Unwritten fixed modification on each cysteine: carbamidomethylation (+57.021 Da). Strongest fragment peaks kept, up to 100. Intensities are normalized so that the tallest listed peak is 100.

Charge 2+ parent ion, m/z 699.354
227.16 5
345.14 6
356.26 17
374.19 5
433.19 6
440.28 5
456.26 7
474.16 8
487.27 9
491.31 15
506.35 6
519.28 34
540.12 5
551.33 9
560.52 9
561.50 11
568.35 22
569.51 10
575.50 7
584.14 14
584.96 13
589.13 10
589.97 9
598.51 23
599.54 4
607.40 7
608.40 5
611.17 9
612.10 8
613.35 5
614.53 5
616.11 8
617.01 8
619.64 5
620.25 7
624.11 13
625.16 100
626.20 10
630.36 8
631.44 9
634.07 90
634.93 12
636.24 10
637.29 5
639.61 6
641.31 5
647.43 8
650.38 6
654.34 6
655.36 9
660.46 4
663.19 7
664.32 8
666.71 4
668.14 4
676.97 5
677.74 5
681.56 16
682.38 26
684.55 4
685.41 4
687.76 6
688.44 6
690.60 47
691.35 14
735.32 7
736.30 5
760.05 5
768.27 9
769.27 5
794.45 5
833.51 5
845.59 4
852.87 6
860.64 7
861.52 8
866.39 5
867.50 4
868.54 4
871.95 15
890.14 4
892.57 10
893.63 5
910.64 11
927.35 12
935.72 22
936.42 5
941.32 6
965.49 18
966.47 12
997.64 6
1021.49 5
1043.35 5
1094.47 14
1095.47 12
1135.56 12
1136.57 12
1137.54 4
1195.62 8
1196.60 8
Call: VYGGETKMVETAL - confident
Modified residues: none
Molecular formula: C61H100N14O21S
Bond coverage: 10 of 12
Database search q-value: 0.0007
Protein match: Immunoglobulin J chain (JCHAIN, P01591)
Residues the ladder does not order: V1-Y2
Peak annotations: y4 at 433.19 | y6 at 663.19 | y8 at 892.57 | y9 at 1021.49 | y11 at 1135.56 | y11^2+ at 568.35 | b5 at 506.35 | b6 at 607.40 | b7 at 735.32 | b8 at 866.39 | b9 at 965.49 | b10 at 1094.47 | b11 at 1195.62 | b11^2+ at 598.51 | b12^2+ at 634.07 | p-H2O^2+ at 690.60 | y8 M+1 at 893.63 | b9 M+1 at 966.47 | b10 M+1 at 1095.47

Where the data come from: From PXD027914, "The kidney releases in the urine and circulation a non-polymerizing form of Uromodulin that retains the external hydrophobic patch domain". The sample was prepared from Homo sapiens. Sample details: method: Orbitrap Fusion Lumos, chymotrypsin digest, CID. Cleavage enzyme: chymotrypsin. Fragmentation type: CID. Fragment tolerance: 0.5 m/z.